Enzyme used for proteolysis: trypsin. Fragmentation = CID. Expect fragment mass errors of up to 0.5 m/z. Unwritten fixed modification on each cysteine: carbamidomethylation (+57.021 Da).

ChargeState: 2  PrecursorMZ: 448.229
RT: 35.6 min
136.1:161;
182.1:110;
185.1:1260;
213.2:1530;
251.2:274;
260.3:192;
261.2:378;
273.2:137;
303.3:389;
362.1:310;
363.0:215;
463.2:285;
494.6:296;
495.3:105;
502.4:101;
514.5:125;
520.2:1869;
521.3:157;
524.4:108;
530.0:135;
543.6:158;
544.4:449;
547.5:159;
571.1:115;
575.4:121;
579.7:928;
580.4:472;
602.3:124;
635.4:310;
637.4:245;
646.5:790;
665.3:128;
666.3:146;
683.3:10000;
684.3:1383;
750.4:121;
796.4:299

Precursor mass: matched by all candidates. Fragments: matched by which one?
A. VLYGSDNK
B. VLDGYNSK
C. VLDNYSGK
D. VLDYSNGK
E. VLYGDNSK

Select A (VLYGSDNK). For the b and y ions, the match counts are 8 for A, 3 for B, 3 for C, 3 for D and 6 for E.

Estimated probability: 0.99
Assignments: 261.2 = y2, 463.2 = y4, 683.3 = y6, 796.4 = y7, 213.2 = b2, 635.4 = b6, 185.1 = a2, 520.2 = y5 or b5, 684.3 = y6 M+1